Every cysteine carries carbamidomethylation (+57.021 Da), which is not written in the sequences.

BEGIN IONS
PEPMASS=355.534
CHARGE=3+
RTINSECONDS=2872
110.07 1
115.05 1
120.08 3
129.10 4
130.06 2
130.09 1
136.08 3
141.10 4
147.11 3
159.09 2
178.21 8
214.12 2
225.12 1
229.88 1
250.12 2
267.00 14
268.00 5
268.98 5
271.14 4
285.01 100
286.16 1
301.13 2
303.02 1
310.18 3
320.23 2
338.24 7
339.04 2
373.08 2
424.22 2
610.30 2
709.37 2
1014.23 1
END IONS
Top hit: IK(gg)VWNYK - highly likely, 90%
Mods: a diglycine remnant of ubiquitin on K2
Formula: C51H77N13O12
Calculated mass: 1063.5815 Da
Explained intensity: 11%
Source protein: Coatomer subunit alpha (COPA, P53621)
Protein's organism: Homo sapiens
Observed mass: 1063.580 Da
Peaks accounted for: y_1-H2O (129.10); y_1 (147.11); y_2 (310.18); imm. Y (136.08); y_3 (424.22); y_4 (610.30); y_5 (709.37); imm. W (159.09); y_1-NH3 (130.09)

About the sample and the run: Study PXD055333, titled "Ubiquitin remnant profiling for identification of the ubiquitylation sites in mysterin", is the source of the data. Species of origin: Homo sapiens. The sample: strain: HEK293T; material: cells; genotype: mysterin RING finger mutant (H4014N) overexpression; extract: K-ε-GG ubiquitin remnant peptide enrichment. Digest: trypsin. The peptide ions were fragmented by HCD; the mass spectrometer was Orbitrap Fusion Lumos.